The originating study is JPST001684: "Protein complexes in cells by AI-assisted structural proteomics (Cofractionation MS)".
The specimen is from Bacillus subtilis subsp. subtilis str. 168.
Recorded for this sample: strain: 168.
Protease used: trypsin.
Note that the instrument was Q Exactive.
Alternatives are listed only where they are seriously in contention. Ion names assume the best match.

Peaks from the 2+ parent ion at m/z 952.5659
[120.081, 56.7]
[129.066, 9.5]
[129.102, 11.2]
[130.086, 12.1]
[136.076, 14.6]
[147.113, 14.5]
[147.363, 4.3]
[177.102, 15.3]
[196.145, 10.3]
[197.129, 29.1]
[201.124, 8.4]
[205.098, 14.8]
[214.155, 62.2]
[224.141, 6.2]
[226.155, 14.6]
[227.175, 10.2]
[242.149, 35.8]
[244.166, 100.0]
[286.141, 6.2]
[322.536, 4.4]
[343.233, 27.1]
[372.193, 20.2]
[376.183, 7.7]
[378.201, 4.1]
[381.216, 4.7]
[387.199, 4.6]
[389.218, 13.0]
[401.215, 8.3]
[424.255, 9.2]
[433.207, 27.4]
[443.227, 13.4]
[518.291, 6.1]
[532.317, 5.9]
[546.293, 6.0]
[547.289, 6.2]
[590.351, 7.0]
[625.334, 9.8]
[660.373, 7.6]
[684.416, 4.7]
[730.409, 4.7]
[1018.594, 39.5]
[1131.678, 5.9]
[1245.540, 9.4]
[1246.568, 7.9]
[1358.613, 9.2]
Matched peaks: [(147.113, "y1"), (244.166, "y2"), (343.233, "y3"), (1018.594, "y9"), (1131.678, "y10"), (242.149, "b2"), (389.218, "b3"), (547.289, "b5"), (660.373, "b6"), (129.102, "y1-H2O"), (130.086, "y1-NH3"), (226.155, "y2-H2O"), (224.141, "b2-H2O"), (372.193, "b3-NH3"), (443.227, "b4-NH3"), (214.155, "a2"), (197.129, "int(VP)"), (201.124, "int(SL)"), (227.175, "int(LL)"), (378.201, "int(TLY)"), (120.081, "immonium F"), (136.076, "immonium Y")]
Hits:
#1 QIFASLLLGQTLYIVPK (0.99)
Calculated monoisotopic mass: 1903.1183 Da
Intensity explained: 72%
Bonds covered: 9 of 16
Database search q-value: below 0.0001
Stretches of unproven order: Q1-I2, A4-S5, G9-I14